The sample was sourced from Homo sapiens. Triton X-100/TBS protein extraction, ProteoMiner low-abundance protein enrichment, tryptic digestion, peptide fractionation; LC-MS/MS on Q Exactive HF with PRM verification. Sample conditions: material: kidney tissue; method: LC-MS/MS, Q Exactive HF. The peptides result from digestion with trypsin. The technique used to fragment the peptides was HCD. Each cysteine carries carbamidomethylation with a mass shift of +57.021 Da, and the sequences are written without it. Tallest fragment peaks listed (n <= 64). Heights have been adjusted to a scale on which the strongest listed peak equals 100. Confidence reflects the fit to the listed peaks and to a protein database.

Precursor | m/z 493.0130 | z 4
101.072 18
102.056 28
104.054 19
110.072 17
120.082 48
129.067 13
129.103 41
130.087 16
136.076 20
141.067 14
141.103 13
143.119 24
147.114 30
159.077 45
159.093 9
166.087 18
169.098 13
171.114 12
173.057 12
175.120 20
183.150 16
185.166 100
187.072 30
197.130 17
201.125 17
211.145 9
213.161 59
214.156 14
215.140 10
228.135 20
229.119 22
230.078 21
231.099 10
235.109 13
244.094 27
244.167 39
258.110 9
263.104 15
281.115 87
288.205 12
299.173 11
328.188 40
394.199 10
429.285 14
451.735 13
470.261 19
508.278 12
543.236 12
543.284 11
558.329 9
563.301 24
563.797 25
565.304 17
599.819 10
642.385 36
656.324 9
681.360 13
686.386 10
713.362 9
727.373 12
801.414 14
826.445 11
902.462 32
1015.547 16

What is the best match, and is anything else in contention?
DAGEGLLAVQITDQEGKPK
ID confidence: very high
Other candidates: nothing close

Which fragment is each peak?
147.114 (y1) | 244.167 (y2) | 429.285 (y4) | 558.329 (y5) | 686.386 (y6) | 801.414 (y7) | 902.462 (y8) | 451.735 (y8^2) | 1015.547 (y9) | 508.278 (y9^2) | 187.072 (b2) | 244.094 (b3) | 656.324 (b7) | 727.373 (b8) | 129.103 (y1-H2O) | 130.087 (y1-NH3) | 563.301 (y10-H2O^2) | 563.797 (y10-NH3^2) | 159.077 (a2) | 258.110 (internal-AGE) | 299.173 (internal-AVQ) | 101.072 (Imm-Q) | 102.056 (Imm-E)

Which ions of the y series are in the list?
y1, y2, y4, y5, y6, y7, y8 and y9.